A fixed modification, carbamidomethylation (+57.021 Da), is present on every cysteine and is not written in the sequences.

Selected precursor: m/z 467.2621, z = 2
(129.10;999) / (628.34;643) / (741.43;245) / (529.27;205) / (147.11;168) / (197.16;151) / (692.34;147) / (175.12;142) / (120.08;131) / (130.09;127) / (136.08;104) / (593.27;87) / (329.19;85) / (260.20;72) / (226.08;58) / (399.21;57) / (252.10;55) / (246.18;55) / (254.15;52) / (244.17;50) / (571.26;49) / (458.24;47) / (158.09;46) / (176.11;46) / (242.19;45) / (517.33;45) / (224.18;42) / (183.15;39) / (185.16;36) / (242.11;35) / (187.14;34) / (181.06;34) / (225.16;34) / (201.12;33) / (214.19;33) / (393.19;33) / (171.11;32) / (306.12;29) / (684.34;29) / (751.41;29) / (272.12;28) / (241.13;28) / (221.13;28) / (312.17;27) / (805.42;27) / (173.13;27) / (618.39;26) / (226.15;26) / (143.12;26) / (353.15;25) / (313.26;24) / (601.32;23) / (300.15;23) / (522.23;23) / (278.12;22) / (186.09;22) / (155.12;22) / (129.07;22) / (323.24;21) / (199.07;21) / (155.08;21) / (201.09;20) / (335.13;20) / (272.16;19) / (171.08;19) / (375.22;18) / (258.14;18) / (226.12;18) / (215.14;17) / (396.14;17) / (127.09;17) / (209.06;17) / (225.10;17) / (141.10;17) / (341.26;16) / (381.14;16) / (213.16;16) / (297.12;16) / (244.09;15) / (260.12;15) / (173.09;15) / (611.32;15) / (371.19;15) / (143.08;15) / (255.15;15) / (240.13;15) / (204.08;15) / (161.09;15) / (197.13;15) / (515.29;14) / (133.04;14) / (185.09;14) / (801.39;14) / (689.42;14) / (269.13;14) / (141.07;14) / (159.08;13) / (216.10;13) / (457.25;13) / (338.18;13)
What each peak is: y1 +R 175.12; y3 +AM[Oxidation] 393.19; y4 +E 522.23; y5 +A 593.27; y6 +V 692.34; y7 +I 805.42; b2 +KI 242.19; b3 +V 341.26; y1-17 158.09; y3-64 329.19; y4-64 458.24; y5-64 529.27; y6-64 628.34; y7-64 741.43; b2-18 224.18; b2-17 225.16; b3-18 323.24; a2 214.19; a3 313.26
Call: KIVAEAM[Oxidation]R
How sure: probable
Mods: oxidation on M7 | Chemical formula: C39H72N12O12S | Cleavages seen: 6 of 7 | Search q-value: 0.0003 | Protein's organism: Treponema denticola | Order not fixed by the main ion series: A6-M7

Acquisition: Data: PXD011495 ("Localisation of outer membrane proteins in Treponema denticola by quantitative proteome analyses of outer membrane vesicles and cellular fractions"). The sample was taken from Treponema denticola ATCC 35405. Recorded for this sample: strain: ATCC 35405. Proteins were digested with trypsin. The instrument in this experiment was Q Exactive.